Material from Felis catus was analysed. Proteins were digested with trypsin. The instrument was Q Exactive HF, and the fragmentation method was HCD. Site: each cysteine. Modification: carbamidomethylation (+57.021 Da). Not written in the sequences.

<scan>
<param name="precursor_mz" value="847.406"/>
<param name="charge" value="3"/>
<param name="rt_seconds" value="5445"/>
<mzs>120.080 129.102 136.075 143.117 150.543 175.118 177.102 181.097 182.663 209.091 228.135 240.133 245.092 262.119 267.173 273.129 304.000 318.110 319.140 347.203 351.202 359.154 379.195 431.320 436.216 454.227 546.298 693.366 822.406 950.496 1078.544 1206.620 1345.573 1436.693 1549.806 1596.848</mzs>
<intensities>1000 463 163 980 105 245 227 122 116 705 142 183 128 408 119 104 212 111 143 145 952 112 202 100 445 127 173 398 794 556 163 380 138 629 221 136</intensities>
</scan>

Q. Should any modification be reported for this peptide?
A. None to report.

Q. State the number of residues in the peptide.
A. Peptide length = 22 residues.

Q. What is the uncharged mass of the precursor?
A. 2539.196 Da; that is (m/z − 1.00728) times 3.

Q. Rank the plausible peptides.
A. EPGLGFNFELTEQQKEFQATAR (confidence 90%)

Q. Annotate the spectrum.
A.
m/z 175.118: y1
m/z 347.203: y3
m/z 546.298: y5
m/z 693.366: y6
m/z 822.406: y7
m/z 950.496: y8
m/z 1206.620: y10
m/z 1436.693: y12
m/z 1549.806: y13
m/z 454.227: b5
m/z 209.091: b2-H2O
m/z 379.195: b4-H2O
m/z 436.216: b5-H2O
m/z 228.135: int(GLG)
m/z 262.119: int(FN)
m/z 319.140: int(GFN)
m/z 359.154: int(TEQ)
m/z 120.080: immonium F